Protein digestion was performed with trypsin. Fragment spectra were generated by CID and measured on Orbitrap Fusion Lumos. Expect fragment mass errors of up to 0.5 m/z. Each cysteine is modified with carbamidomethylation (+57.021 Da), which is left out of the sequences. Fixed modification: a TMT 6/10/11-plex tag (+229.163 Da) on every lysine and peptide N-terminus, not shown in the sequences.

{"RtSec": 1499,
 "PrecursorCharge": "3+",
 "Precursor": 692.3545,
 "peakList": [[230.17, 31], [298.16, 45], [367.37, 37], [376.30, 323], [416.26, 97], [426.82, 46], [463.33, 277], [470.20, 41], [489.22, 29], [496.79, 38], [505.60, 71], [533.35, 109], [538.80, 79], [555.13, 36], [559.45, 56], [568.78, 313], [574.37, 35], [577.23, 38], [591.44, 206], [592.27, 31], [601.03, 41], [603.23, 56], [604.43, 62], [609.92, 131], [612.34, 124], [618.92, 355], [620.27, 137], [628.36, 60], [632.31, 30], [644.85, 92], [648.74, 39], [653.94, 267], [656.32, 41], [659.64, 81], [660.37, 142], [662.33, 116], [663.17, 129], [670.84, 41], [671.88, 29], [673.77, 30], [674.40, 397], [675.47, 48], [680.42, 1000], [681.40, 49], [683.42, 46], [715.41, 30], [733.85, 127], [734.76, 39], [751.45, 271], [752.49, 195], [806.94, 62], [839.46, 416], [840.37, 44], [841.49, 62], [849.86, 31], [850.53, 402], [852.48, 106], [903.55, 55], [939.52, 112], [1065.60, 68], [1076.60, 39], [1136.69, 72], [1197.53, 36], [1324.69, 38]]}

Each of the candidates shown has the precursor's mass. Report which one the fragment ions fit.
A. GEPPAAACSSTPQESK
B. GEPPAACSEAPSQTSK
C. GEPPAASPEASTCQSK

Answer: C
b and y ions matched to peaks: 9 for A, 10 for B and 20 for C.

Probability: 99%
Ions assigned: 376.30 is y1+ | 416.26 is b2+ | 426.82 is y5++ | 463.33 is y2+ | 533.35 is b9++ | 568.78 is b10++ | 574.37 is y3-NH3+ | 591.44 is y3+ | 609.92 is y9-H2O++ | 612.34 is b11++ | 618.92 is y9++ | 662.33 is y10++ | 663.17 is b12++ | 733.85 is y12++ or b13-H2O++ | 751.45 is y4+ | 806.94 is b14++ | 839.46 is b7+ | 840.37 is b7+ isotope | 841.49 is b15-H2O++ | 850.53 is b15++ | 852.48 is y5+ | 939.52 is y6+ | 1065.60 is b9+ | 1136.69 is b10+ | 1324.69 is b12+